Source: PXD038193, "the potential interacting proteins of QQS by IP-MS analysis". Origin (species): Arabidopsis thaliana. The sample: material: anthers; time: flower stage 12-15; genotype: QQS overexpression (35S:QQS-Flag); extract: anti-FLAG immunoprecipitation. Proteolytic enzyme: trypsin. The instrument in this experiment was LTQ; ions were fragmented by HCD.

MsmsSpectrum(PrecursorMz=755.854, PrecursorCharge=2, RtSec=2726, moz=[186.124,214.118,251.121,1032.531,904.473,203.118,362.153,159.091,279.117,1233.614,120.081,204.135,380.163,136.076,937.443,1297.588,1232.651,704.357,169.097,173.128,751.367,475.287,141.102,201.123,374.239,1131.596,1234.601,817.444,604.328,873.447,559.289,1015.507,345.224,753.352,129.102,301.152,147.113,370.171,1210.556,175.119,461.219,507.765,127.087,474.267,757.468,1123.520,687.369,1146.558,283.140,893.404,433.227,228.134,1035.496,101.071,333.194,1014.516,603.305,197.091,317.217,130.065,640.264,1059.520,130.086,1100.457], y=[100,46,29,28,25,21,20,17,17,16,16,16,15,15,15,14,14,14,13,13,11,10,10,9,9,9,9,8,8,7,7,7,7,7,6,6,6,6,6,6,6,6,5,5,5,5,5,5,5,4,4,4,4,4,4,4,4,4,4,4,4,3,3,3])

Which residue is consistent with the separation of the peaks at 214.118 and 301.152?
That is a gap of 87.034, so it matches serine (S) (residue mass 87.032).

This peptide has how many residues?
The peptide is 13 residues long.

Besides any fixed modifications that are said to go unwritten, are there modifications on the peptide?
The answer is yes: oxidation on M7.

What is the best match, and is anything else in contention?
NVSSWWM[+15.9949]ETGLGK [0.99]

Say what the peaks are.
y1-H2O 129.102, y1-NH3 130.086, y1 147.113, imm. W 159.091, a2 186.124, b2-NH3 197.091, y2 204.135, b2 214.118, int GLG 228.134, b3-H2O 283.140, b3 301.152, y3 317.217, b4-H2O 370.171, y4 374.239, y5 475.287, y6 604.328, y7-CH4SO 687.369, y7 751.367, y8-CH4SO 873.447, y8 937.443, y9-CH4SO 1059.520, y9 1123.520, y10-CH4SO 1146.558, y10 1210.556, y11 1297.588
Another precursor seems to contribute: FMTVQSLTEEGLR [z=2] - y1 175.119, b2 279.117, y3 345.224, b3 380.163, y4 474.267, y5 603.305, y6 704.357, y7 817.444, y8 904.473, y9 1032.531, y10 1131.596, y11 1232.651